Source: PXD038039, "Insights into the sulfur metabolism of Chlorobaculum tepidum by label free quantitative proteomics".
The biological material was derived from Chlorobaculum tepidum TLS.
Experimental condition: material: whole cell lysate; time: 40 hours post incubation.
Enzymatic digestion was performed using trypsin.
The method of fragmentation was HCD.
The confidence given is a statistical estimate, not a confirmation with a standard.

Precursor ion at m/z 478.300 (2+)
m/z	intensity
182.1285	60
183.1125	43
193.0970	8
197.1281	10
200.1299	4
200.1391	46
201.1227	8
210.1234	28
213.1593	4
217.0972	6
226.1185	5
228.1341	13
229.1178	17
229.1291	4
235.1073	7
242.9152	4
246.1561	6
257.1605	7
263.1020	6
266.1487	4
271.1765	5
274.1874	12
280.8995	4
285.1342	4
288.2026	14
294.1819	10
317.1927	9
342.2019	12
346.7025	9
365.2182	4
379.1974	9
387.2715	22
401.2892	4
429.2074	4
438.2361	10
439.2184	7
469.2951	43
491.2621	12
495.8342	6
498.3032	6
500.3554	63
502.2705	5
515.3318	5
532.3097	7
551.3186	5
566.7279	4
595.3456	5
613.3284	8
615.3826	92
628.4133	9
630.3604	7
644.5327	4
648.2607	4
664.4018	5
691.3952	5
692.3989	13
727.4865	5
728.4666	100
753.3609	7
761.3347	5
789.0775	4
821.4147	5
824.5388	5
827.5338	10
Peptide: QVIDLLVR (confidence 0.99)
Monoisotopic mass: 954.5862 Da | Intensity explained: 57% | Backbone bonds with an ion: 6 of 7 | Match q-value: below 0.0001 | Protein match: Aminoglycoside phosphotransferase domain-containing protein (CT2055, Q8KAU7) | Position in protein: 116-123 | Protein's organism: Chlorobaculum tepidum | Observed mass: 954.585 Da
Peaks accounted for:
182.1285	60	n/a
183.1125	43	n/a
193.0970	8	n/a
197.1281	10	n/a
200.1299	4	n/a
200.1391	46	a2
201.1227	8	int. ID-CO
210.1234	28	b2-H2O
213.1593	4	int. VI
217.0972	6	n/a
226.1185	5	n/a
228.1341	13	b2
229.1178	17	int. ID
229.1291	4	n/a
235.1073	7	n/a
242.9152	4	n/a
246.1561	6	n/a
257.1605	7	y2-NH3
263.1020	6	n/a
266.1487	4	n/a
271.1765	5	n/a
274.1874	12	y2
280.8995	4	n/a
285.1342	4	n/a
288.2026	14	n/a
294.1819	10	n/a
317.1927	9	n/a
342.2019	12	int. IDL
346.7025	9	n/a
365.2182	4	n/a
379.1974	9	n/a
387.2715	22	y3
401.2892	4	n/a
429.2074	4	n/a
438.2361	10	b4-H2O
439.2184	7	b4-NH3
469.2951	43	prec-H2O 2+
491.2621	12	n/a
495.8342	6	n/a
498.3032	6	n/a
500.3554	63	y4
502.2705	5	n/a
515.3318	5	n/a
532.3097	7	n/a
551.3186	5	b5-H2O
566.7279	4	n/a
595.3456	5	n/a
613.3284	8	n/a
615.3826	92	y5
628.4133	9	n/a
630.3604	7	n/a
644.5327	4	n/a
648.2607	4	n/a
664.4018	5	b6-H2O
691.3952	5	n/a
692.3989	13	n/a
727.4865	5	n/a
728.4666	100	y6
753.3609	7	n/a
761.3347	5	n/a
789.0775	4	n/a
821.4147	5	n/a
824.5388	5	n/a
827.5338	10	y7